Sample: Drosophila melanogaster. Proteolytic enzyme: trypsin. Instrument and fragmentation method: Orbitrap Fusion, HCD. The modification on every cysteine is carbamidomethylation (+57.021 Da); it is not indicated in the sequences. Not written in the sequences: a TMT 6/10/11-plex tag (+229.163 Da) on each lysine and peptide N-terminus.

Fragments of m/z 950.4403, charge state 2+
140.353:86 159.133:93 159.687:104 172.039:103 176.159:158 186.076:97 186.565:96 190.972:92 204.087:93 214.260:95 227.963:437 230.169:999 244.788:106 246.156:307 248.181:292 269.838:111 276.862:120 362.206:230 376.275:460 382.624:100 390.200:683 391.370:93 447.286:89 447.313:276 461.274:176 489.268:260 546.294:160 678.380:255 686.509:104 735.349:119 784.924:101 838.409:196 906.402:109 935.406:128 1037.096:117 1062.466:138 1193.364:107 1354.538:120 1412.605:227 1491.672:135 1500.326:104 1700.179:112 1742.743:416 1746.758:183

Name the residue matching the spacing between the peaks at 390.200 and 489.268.
The gap equals 99.068 and corresponds to valine (V), which has a residue mass of 99.068.

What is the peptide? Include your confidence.
CVGGCGNQCCAAK (confidence 99%)

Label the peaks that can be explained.
230.169 [intact tag] | 390.200 [b1] | 376.275 [y1] | 447.313 [y2] | 489.268 [b2] | 678.380 [y4] | 362.206 [a1] | 838.409 [y5] | 461.274 [a2] | 546.294 [b3] | 1062.466 [b8]